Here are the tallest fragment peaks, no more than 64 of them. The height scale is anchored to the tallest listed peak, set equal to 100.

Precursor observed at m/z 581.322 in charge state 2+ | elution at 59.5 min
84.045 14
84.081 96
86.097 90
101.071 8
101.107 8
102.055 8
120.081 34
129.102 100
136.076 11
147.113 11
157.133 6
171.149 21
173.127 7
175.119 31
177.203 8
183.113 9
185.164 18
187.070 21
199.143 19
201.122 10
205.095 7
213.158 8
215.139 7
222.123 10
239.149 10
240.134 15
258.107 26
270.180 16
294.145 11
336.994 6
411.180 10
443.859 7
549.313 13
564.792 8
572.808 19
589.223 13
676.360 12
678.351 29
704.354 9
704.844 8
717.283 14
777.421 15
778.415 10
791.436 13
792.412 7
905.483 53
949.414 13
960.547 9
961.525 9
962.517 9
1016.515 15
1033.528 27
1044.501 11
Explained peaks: 175.119: y1; 549.313: y4; 678.351: y5; 791.436: y6; 905.483: y7; 1033.528: y8; 1016.515: y8-NH3; 239.149: b2-H2O; 240.134: b2-NH3; 101.107: a1; 572.808: p-NH3^2; 84.045: imm(E-H2O); 84.081: imm(K-NH3); 86.097: imm(L/I); 101.071: imm(Q); 102.055: imm(E); 120.081: imm(F)
Candidates, best first:
- KQNLENLFR: 99%
Modified residues: none | Chemical formula: C51H84N16O15 | Calculated monoisotopic mass: 1160.6302 Da | Backbone bonds with an ion: 6 of 8 | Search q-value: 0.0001 | Species: Bacillus atrophaeus | Precursor neutral mass: 1160.629 Da | Order not fixed by the main ion series: N6-F8

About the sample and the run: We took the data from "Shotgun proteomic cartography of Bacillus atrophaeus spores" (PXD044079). The sample is from Bacillus atrophaeus ATCC 9372. Experimental condition: strain: ATCC 9372; material: spores; extract: SDS-PAGE single band, trypsin digest. Cleaved with trypsin. Acquisition was done on Q Exactive HF.